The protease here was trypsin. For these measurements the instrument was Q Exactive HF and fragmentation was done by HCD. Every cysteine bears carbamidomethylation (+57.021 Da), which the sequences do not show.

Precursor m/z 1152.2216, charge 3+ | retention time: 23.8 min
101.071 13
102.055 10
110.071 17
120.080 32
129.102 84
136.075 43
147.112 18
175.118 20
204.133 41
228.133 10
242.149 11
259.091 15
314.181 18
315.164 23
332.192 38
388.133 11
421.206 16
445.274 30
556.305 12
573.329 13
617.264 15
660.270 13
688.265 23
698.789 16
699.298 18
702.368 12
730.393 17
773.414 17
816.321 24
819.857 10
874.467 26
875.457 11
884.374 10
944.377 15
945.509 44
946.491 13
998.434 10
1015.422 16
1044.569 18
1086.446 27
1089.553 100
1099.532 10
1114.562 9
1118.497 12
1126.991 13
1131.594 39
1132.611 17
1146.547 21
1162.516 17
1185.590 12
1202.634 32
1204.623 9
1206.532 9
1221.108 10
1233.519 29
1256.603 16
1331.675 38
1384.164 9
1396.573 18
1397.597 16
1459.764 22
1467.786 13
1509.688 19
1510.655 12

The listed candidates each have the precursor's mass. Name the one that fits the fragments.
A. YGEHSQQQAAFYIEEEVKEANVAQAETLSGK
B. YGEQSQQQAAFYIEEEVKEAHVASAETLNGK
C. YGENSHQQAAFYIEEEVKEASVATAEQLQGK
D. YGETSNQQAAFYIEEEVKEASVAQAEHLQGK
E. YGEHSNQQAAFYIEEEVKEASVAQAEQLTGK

Best fit: C
b and y ions matched: 2 for A, 2 for B, 30 for C, 4 for D and 25 for E.

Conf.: strong
Peak annotations: imm(Q) (101.071); imm(E) (102.055); imm(H) (110.071); imm(F) (120.080); y1-H2O (129.102); imm(Y) (136.075); y1 (147.112); y2 (204.133); internal QL (242.149); internal EE (259.091); y3-H2O (314.181); y3-NH3 (315.164); y3 (332.192); internal EEE (388.133); y4 (445.274); y5-NH3 (556.305); y5 (573.329); b11^2+ (617.264); a6 (660.270); b6 (688.265); b12^2+ (698.789); y6 (702.368); y14^2+ (730.393); y7 (773.414); b7 (816.321); b14^2+ (819.857); y8 (874.467); b15^2+ (884.374); b8 (944.377); y9 (945.509); b17^2+ (998.434); b9 (1015.422); y10 (1044.569); b10 (1086.446); y11-NH3 (1114.562); b19-NH3^2+ (1118.497); b19^2+ (1126.991); y11 (1131.594); precursor-NH3^3+ (1146.547); b20^2+ (1162.516); y12-NH3 (1185.590); y12 (1202.634); b11 (1233.519); y13 (1331.675); y25^2+ (1384.164); b12 (1396.573); y14 (1459.764); b13 (1509.688)